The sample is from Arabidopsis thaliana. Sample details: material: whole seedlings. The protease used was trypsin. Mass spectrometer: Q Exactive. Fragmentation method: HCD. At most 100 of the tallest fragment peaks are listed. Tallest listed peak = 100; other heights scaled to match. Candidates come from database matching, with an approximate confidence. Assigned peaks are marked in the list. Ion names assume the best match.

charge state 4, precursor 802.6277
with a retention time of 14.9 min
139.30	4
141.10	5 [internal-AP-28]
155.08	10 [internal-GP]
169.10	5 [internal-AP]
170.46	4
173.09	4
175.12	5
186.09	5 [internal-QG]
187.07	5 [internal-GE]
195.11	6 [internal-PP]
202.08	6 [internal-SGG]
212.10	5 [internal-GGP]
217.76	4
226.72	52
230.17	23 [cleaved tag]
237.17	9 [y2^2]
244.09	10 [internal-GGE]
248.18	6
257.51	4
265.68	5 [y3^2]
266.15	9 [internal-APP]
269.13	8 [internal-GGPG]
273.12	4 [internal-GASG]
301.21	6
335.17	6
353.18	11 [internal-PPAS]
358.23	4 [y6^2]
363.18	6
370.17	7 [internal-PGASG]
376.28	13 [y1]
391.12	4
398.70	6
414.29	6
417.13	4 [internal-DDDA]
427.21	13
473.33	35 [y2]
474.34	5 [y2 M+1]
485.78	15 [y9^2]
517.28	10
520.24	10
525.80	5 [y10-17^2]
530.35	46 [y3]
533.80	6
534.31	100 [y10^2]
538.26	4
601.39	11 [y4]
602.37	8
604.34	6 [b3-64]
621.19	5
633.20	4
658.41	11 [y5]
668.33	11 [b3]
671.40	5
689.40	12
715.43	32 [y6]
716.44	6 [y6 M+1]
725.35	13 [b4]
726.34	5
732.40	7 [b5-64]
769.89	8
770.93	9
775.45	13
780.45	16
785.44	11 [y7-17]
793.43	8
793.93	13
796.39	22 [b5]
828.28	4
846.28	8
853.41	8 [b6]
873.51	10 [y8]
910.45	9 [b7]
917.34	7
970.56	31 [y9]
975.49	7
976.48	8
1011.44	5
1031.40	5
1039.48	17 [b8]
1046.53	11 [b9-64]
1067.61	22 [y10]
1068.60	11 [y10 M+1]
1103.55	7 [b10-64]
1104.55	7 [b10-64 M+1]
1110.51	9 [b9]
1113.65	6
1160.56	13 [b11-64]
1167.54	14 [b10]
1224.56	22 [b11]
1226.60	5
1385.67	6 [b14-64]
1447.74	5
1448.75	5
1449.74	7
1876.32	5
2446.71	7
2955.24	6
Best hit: (tmt)-M(ox)YQGAGGEAGGPGASGMDDDAPPASGGAGPK(tmt)
P(correct): 0.99
PTMs: a TMT 6/10/11-plex tag on the N-terminus, oxidation on M1 and a TMT 6/10/11-plex tag on K31
Molecular formula: C127[13C]8H209N35[15N]2O49S2
Calculated monoisotopic mass: 3206.4650 Da
Precursor error: +5.2 ppm
Intensity explained: 66%
Cleavages seen: 18 of 30
Order taken from the database: M1-Q3, P12-A21, A24-S25